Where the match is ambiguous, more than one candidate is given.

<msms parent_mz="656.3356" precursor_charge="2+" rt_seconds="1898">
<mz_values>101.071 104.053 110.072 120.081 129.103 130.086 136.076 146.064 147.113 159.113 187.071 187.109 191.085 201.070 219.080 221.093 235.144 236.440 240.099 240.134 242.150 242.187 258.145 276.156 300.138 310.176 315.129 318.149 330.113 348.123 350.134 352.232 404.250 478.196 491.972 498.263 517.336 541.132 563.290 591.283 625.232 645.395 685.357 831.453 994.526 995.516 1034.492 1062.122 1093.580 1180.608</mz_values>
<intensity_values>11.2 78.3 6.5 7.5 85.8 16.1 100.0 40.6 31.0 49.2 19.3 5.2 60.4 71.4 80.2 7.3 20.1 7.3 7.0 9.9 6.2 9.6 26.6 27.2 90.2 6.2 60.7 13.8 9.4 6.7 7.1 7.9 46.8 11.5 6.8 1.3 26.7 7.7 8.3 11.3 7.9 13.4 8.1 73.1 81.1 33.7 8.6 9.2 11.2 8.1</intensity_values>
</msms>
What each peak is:
136.076  imm. Y
300.138  b3-H2O
129.103  y1-H2O
994.526  y8
219.080  b2
104.053  imm. M
831.453  y7
201.070  b2-H2O
315.129  internal GEQ
191.085  a2
159.113  internal SV-CO
404.250  y3
147.113  y1
276.156  y2
517.336  y4
258.145  y2-H2O
187.071  internal GE
130.086  y1-NH3
318.149  b3
645.395  y5
478.196  internal YGEQ
101.071  imm. Q
1093.580  y9
242.187  internal LK
1180.608  y10
221.093  internal YG
350.134  internal YGE
242.150  internal QL
187.109  internal SV
Interpretation: MSVYGEQLKEK
How sure: firm, 99%
Modifications: none
Chemical formula: C57H94N14O19S
Calculated monoisotopic mass: 1310.6540 Da
Share of listed intensity explained: 83%
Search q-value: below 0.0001
Order not fixed by the main ion series: G5-E6

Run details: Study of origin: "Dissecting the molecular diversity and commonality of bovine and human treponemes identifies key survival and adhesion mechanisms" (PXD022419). The sample: material: cell pellet. Digested with trypsin. Instrument used: Q Exactive.